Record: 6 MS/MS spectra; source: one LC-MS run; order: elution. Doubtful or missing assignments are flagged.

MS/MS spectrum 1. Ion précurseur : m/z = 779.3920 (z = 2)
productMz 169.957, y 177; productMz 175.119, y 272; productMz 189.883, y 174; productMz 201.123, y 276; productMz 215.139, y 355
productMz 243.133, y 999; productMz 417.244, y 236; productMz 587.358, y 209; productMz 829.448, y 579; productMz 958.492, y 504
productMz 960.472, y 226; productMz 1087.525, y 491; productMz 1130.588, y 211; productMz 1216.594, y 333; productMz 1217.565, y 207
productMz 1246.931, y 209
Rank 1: LEVEEEGNAAVIER
How sure: 0.99
Formula: C65H108N18O26 | Monoisotopic mass: 1556.7682 Da | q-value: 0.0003
Peaks accounted for:
productMz 169.957, y 177, annotation unknown; productMz 175.119, y 272, annotation y1+; productMz 189.883, y 174, annotation unknown; productMz 201.123, y 276, annotation unknown; productMz 215.139, y 355, annotation a2+
productMz 243.133, y 999, annotation b2+; productMz 417.244, y 236, annotation y3+; productMz 587.358, y 209, annotation y5+; productMz 829.448, y 579, annotation y8+; productMz 958.492, y 504, annotation y9+
productMz 960.472, y 226, annotation unknown; productMz 1087.525, y 491, annotation y10+; productMz 1130.588, y 211, annotation unknown; productMz 1216.594, y 333, annotation y11+; productMz 1217.565, y 207, annotation unknown
productMz 1246.931, y 209, annotation unknown

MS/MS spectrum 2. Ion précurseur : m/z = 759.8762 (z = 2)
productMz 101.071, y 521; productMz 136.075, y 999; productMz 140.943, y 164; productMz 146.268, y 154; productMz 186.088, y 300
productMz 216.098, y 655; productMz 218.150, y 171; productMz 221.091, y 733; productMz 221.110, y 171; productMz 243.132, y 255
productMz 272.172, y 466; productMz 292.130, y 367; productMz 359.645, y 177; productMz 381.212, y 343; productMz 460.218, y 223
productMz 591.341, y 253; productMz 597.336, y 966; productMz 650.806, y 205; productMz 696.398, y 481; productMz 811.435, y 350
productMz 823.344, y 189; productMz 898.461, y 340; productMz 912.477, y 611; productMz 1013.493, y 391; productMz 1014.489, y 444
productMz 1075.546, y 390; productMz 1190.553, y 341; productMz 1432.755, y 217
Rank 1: LSQDYTDVPEVPR
How sure: 0.99
Formula: C66H103N17O24 | Monoisotopic mass: 1517.7362 Da | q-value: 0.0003
Peaks accounted for:
productMz 101.071, y 521, annotation imm. Q; productMz 136.075, y 999, annotation imm. Y; productMz 140.943, y 164, annotation unknown; productMz 146.268, y 154, annotation unknown; productMz 186.088, y 300, annotation unknown
productMz 216.098, y 655, annotation internal-SQ; productMz 218.150, y 171, annotation unknown; productMz 221.091, y 733, annotation unknown; productMz 221.110, y 171, annotation unknown; productMz 243.132, y 255, annotation unknown
productMz 272.172, y 466, annotation y2+; productMz 292.130, y 367, annotation unknown; productMz 359.645, y 177, annotation unknown; productMz 381.212, y 343, annotation unknown; productMz 460.218, y 223, annotation unknown
productMz 591.341, y 253, annotation unknown; productMz 597.336, y 966, annotation y5+; productMz 650.806, y 205, annotation y11-H2O++; productMz 696.398, y 481, annotation y6+; productMz 811.435, y 350, annotation y7+
productMz 823.344, y 189, annotation b7+; productMz 898.461, y 340, annotation unknown; productMz 912.477, y 611, annotation y8+; productMz 1013.493, y 391, annotation unknown; productMz 1014.489, y 444, annotation unknown
productMz 1075.546, y 390, annotation y9+; productMz 1190.553, y 341, annotation y10+; productMz 1432.755, y 217, annotation unknown
Likely co-fragmented peptide: YGANVDGYSPIYAK [z=2] - 218.15 [y2+]; 221.09 [b2+]; 292.13 [b3+]; 381.21 [y3+]; 898.46 [y8+]; 1013.49 [y9+]

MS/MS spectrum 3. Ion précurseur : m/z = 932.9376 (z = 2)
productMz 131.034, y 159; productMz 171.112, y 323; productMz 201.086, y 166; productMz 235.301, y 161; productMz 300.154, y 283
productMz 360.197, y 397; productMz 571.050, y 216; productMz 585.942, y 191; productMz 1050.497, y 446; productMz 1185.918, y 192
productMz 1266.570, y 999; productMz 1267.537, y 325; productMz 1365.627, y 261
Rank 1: GLEAEVSEGGENFSVGQR
How sure: 0.90
Formula: C77H121N23O31 | Monoisotopic mass: 1863.8599 Da | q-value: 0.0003
Peaks accounted for:
productMz 131.034, y 159, annotation unknown; productMz 171.112, y 323, annotation b2+; productMz 201.086, y 166, annotation internal-EA; productMz 235.301, y 161, annotation unknown; productMz 300.154, y 283, annotation b3+
productMz 360.197, y 397, annotation y3+; productMz 571.050, y 216, annotation unknown; productMz 585.942, y 191, annotation unknown; productMz 1050.497, y 446, annotation y10+; productMz 1185.918, y 192, annotation unknown
productMz 1266.570, y 999, annotation y12+; productMz 1267.537, y 325, annotation unknown; productMz 1365.627, y 261, annotation y13+

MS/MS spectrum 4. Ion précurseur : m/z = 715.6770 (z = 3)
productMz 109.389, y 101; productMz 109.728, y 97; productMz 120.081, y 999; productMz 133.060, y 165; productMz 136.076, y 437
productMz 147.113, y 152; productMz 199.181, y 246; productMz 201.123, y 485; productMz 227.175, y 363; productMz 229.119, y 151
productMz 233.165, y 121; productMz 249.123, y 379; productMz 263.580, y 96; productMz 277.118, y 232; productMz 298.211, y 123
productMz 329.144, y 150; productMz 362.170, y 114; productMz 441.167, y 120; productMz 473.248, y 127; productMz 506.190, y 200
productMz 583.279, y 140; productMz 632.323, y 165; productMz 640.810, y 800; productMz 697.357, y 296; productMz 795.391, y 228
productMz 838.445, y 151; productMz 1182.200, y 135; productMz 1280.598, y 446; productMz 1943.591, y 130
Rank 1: FENDVFLPTDEPHGSIEAK
How sure: 0.90
Formula: C96H141N23O33 | Monoisotopic mass: 2144.0062 Da | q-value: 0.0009
Peaks accounted for:
productMz 109.389, y 101, annotation unknown; productMz 109.728, y 97, annotation unknown; productMz 120.081, y 999, annotation imm. F; productMz 133.060, y 165, annotation unknown; productMz 136.076, y 437, annotation unknown
productMz 147.113, y 152, annotation y1+; productMz 199.181, y 246, annotation unknown; productMz 201.123, y 485, annotation y2-NH3+; productMz 227.175, y 363, annotation unknown; productMz 229.119, y 151, annotation unknown
productMz 233.165, y 121, annotation unknown; productMz 249.123, y 379, annotation a2+; productMz 263.580, y 96, annotation unknown; productMz 277.118, y 232, annotation b2+; productMz 298.211, y 123, annotation unknown
productMz 329.144, y 150, annotation internal-NDV; productMz 362.170, y 114, annotation internal-DVF; productMz 441.167, y 120, annotation unknown; productMz 473.248, y 127, annotation unknown; productMz 506.190, y 200, annotation b4+
productMz 583.279, y 140, annotation y11-H2O++; productMz 632.323, y 165, annotation unknown; productMz 640.810, y 800, annotation y12++; productMz 697.357, y 296, annotation y13++; productMz 795.391, y 228, annotation unknown
productMz 838.445, y 151, annotation y8+; productMz 1182.200, y 135, annotation unknown; productMz 1280.598, y 446, annotation y12+; productMz 1943.591, y 130, annotation unknown

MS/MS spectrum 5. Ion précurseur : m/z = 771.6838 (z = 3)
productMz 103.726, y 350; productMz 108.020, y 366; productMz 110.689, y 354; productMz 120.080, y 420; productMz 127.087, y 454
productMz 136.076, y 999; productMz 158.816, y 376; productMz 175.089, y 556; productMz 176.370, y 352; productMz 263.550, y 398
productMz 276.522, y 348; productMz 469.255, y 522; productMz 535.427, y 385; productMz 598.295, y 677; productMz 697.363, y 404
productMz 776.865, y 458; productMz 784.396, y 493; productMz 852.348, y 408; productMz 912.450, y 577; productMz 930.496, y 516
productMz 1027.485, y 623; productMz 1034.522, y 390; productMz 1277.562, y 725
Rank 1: AM(+15.99)ALNMGM(+15.99)LASYDQSVEFFR
How sure: 0.30
Alternatives: AM(+15.99)ALNM(+15.99)GMLASYDQSVEFFR [0.30]; AMALNM(+15.99)GM(+15.99)LASYDQSVEFFR [0.30]
Same sequence; the site is what is uncertain.
Peaks accounted for, assuming the first:
productMz 103.726, y 350, annotation unknown; productMz 108.020, y 366, annotation unknown; productMz 110.689, y 354, annotation unknown; productMz 120.080, y 420, annotation imm. F; productMz 127.087, y 454, annotation unknown
productMz 136.076, y 999, annotation imm. Y; productMz 158.816, y 376, annotation unknown; productMz 175.089, y 556, annotation unknown; productMz 176.370, y 352, annotation unknown; productMz 263.550, y 398, annotation unknown
productMz 276.522, y 348, annotation unknown; productMz 469.255, y 522, annotation y3+; productMz 535.427, y 385, annotation unknown; productMz 598.295, y 677, annotation y4+; productMz 697.363, y 404, annotation y5+
productMz 776.865, y 458, annotation unknown; productMz 784.396, y 493, annotation y6+; productMz 852.348, y 408, annotation b8+; productMz 912.450, y 577, annotation y7+; productMz 930.496, y 516, annotation unknown
productMz 1027.485, y 623, annotation y8+; productMz 1034.522, y 390, annotation unknown; productMz 1277.562, y 725, annotation y10+

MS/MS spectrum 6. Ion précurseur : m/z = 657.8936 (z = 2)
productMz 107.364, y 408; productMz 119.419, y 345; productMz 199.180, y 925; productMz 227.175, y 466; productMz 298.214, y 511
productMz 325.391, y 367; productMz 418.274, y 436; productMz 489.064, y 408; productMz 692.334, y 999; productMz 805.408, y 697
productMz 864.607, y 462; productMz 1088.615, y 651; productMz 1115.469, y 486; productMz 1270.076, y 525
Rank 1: LIAVILPSFGER
How sure: 0.90
Formula: C62H103N15O16 | Monoisotopic mass: 1313.7707 Da | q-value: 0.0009
Peaks accounted for:
productMz 107.364, y 408, annotation unknown; productMz 119.419, y 345, annotation unknown; productMz 199.180, y 925, annotation a2+; productMz 227.175, y 466, annotation b2+; productMz 298.214, y 511, annotation b3+
productMz 325.391, y 367, annotation unknown; productMz 418.274, y 436, annotation unknown; productMz 489.064, y 408, annotation unknown; productMz 692.334, y 999, annotation y6+; productMz 805.408, y 697, annotation y7+
productMz 864.607, y 462, annotation unknown; productMz 1088.615, y 651, annotation y10+; productMz 1115.469, y 486, annotation unknown; productMz 1270.076, y 525, annotation unknown

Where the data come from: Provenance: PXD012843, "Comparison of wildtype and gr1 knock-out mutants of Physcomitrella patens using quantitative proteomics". Sample organism: Physcomitrium patens. The study asks how loss of the plastid/mitochondrial glutathione reductase GR1 affects the moss proteome and redox balance. Wild-type background (redox sensor line) and gr1 knockout protonema were metabolically labelled with 15N and mixed, under low light or after 1 h of high light, with one label swap per light condition. Sample details: material: protonema; treatment: high light; time: 1 h; mixed genotypes: wild type background (plastid roGFP2 sensor line) and gr1 knockout. Proteins were cut into peptides with trypsin. Instrument: Q Exactive, HCD.